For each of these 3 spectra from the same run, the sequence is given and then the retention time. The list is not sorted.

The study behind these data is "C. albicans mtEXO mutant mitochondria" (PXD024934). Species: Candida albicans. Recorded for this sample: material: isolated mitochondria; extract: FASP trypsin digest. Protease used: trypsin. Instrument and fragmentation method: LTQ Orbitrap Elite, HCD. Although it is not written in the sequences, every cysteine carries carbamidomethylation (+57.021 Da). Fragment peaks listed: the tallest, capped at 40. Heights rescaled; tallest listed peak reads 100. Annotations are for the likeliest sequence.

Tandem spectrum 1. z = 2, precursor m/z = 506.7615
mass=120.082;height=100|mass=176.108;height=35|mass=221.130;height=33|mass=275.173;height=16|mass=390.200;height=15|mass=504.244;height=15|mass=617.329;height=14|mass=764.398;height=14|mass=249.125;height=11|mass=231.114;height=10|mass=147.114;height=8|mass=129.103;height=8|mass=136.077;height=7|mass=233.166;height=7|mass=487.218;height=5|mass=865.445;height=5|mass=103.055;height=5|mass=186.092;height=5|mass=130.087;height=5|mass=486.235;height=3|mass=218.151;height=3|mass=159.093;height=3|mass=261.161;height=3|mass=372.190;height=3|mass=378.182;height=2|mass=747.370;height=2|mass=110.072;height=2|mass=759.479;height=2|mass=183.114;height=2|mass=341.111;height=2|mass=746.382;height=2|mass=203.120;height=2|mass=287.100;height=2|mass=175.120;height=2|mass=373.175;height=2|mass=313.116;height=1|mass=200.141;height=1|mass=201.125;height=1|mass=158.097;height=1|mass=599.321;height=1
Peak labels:
ion	m/z
y_1	147.11
y_2	218.15
y_3	275.17
y_4	390.20
y_5	504.24
y_6	617.33
y_7	764.40
y_8	865.45
b_2	249.13
y_1-H2O	129.10
y_1-NH3	130.09
y_2-H2O	200.14
y_2-NH3	201.13
y_4-H2O	372.19
y_4-NH3	373.18
y_5-NH3	487.22
y_7-NH3	747.37
b_2-H2O	231.11
b_3-H2O	378.18
a_2	221.13
int(FL-CO)	233.17
int(FL)	261.16
int(NN[+0.9840]G)	287.10
imm F	120.08
Candidates: {"FTFLNN[+0.9840]GAK": 0.98}
tR = 73.7 min

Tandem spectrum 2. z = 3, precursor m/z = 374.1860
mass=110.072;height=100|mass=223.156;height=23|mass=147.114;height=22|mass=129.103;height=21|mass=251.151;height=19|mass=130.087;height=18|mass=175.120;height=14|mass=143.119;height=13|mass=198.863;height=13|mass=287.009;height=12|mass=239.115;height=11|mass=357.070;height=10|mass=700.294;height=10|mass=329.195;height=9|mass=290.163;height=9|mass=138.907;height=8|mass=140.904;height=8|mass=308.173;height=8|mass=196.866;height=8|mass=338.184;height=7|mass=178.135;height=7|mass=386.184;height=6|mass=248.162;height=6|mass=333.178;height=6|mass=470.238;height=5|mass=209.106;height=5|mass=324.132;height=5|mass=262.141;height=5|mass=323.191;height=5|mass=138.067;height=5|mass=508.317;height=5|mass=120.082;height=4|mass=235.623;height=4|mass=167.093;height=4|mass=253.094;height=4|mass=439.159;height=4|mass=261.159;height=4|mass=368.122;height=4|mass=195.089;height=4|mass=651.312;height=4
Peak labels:
ion	m/z
y_1	147.11
y_2	262.14
y_3	333.18
y_3 2+	167.09
y_4	470.24
y_4 2+	235.62
y_6	700.29
b_2	251.15
b_3	308.17
b_6	651.31
y_1-H2O	129.10
y_1-NH3	130.09
b_3-H2O	290.16
a_2	223.16
int(HA)	209.11
int(DH)	253.09
int(DHA)	324.13
int(N[+0.9840]DH)	368.12
int(N[+0.9840]DHA)	439.16
imm H	110.07
Candidates: {"HLGLN[+0.9840]DHADK": 0.95}
tR = 27.5 min

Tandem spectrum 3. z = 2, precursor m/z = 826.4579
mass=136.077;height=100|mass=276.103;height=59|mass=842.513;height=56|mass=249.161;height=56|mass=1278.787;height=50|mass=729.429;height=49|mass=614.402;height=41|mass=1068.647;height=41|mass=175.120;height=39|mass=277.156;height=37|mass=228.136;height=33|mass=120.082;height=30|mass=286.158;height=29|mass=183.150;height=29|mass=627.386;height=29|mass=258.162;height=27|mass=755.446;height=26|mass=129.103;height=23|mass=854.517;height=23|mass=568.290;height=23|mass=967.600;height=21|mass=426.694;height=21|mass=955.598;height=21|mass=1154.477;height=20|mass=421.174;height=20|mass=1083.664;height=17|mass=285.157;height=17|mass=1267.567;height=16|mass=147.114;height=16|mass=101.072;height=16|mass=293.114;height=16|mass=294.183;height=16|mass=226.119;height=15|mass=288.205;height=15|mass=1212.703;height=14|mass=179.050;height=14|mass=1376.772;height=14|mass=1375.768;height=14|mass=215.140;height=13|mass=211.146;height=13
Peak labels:
ion	m/z
y_1	175.12
y_2	288.21
y_5	614.40
y_6	729.43
y_7	842.51
y_8	955.60
y_9	1083.66
y_10	1212.70
y_11	1375.77
b_2	277.16
a_2	249.16
int(NI)	228.14
int(YE)	293.11
int(YEQ)	421.17
imm Q	101.07
imm Y	136.08
y_11 iso1	1376.77
Candidates: {"IYYEQILN[+0.9840]NIVIR": 0.98}
tR = 118.4 min